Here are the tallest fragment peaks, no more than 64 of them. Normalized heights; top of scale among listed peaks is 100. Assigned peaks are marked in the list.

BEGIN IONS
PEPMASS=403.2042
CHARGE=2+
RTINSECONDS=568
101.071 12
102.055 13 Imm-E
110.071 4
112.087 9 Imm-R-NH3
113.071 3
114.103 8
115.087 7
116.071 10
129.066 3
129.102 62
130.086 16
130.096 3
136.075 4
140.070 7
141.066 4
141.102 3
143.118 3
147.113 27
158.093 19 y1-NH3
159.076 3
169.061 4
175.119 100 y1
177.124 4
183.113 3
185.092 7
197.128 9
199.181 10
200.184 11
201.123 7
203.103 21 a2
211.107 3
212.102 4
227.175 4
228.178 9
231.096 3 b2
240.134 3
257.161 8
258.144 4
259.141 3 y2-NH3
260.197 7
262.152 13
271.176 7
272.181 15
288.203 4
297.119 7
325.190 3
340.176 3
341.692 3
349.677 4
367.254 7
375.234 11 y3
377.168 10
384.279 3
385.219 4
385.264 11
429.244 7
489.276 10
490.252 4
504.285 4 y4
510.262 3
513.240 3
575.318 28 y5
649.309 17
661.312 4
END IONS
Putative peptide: TEAEVTR (confidence 0.90)
Modified residues: none | Mass error: -4.8 ppm | Explained intensity: 34% | Bonds covered: 4 of 6 | Stretches of unproven order: T1-E2, V5-T6

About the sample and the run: The proteins underwent trypsin digestion. Measured on Q Exactive (HCD).